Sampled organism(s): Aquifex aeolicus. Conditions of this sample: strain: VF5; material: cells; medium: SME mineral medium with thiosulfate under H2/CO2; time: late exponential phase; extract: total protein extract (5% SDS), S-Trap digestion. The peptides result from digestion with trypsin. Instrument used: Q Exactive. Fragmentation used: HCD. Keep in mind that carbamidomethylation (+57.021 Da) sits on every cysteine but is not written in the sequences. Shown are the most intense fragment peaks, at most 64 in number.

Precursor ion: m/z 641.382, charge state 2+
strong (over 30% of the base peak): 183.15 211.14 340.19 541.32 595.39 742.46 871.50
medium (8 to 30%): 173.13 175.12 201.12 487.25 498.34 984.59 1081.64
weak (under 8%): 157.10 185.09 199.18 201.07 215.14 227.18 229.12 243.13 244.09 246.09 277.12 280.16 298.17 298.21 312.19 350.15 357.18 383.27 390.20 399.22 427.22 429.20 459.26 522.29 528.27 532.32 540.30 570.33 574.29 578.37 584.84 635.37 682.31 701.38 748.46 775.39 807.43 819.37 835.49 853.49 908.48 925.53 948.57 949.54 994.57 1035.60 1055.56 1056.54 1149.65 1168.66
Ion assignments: 175.12 -> y1 +R; 498.34 -> y4 +PLI; 595.39 -> y5 +P; 742.46 -> y6 +F; 871.50 -> y7 +E; 984.59 -> y8 +L; 1081.64 -> y9 +P; 541.32 -> y9²⁺; 1168.66 -> y10 +S; 584.84 -> y10²⁺; 201.12 -> b2 +IS; 298.17 -> b3 +P; 540.30 -> b5 +LE; 994.57 -> b9; 578.37 -> y5-NH3; 853.49 -> y7-H2O; 532.32 -> y9-H2O²⁺; 280.16 -> b3-H2O; 522.29 -> b5-H2O; 173.13 -> a2; 157.10 -> internal SP-CO; 183.15 -> internal PL-CO; 185.09 -> internal SP; 199.18 -> internal LI-CO; 211.14 -> internal PL; 215.14 -> internal LE-CO; 227.18 -> internal LI; 243.13 -> internal LE; 277.12 -> internal EF; 340.19 -> internal PLE; 390.20 -> internal LEF; 427.22 -> internal SPLE; 487.25 -> internal PLEF
Proposed sequence: ISPLEFPPLIR, 99%
Modified residues: none
Formula: C62H100N14O15
Share of listed intensity explained: 87%
Bond coverage: 9 of 10
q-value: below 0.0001
Measured neutral mass: 1280.749 Da
Order taken from the database: P8-L9
Another precursor seems to contribute: MNSSILLEVFK [z=2] - 246.09 -> b2; 635.37 -> y5; 748.46 -> y6; 948.57 -> y8; 1035.60 -> y9; 1149.65 -> y10